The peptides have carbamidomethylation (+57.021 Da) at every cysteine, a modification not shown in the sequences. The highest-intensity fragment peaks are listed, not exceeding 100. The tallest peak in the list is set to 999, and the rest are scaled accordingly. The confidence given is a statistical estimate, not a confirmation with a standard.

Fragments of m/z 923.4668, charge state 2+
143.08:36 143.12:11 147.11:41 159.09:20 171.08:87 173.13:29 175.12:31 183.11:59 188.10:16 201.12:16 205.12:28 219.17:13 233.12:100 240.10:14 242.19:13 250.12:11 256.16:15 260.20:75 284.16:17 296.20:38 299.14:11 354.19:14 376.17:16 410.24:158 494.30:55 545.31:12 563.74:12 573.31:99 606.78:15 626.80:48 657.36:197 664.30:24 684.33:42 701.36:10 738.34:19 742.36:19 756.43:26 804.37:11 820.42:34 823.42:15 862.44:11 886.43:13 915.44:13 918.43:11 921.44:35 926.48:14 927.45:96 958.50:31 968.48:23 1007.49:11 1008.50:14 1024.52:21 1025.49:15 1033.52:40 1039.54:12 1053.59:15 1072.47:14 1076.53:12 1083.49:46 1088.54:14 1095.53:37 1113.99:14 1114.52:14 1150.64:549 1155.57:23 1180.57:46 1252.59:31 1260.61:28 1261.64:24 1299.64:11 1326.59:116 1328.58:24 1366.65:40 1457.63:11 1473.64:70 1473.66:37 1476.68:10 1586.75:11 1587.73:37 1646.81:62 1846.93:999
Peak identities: 1326.59 = b(11), 260.20 = y(2), 183.11 = b(2)-H2O, 1083.49 = b(9), 147.11 = y(1), 1473.66 = b(12), 173.13 = a(2), 968.48 = b(8), 201.12 = b(2), 823.42 = y(13)^2, 606.78 = b(10)^2, 242.19 = y(2)-H2O, 1007.49 = y(8), 1586.75 = b(13)
Putative peptide: SIYGEK[Methyl]FEDENFILK
Confidence: very low, 25%
Other candidates: SIYGE[Methyl]KFEDENFILK, very low, 5%; SIYGEKFE[Methyl]DENFILK, very low, 5%; another sequence or form, moderate, 65%
The fragments leave the site open.
Neutral mass: 1844.919 Da

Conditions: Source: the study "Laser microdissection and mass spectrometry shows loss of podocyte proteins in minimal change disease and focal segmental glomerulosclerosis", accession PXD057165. Biological source: Homo sapiens. Conditions of this sample: material: kidney glomeruli (laser-microdissected, FFPE biopsy); clinical group: primary focal segmental glomerulosclerosis. The protein sample was treated with trypsin for digestion. Instrument for these spectra: Q Exactive.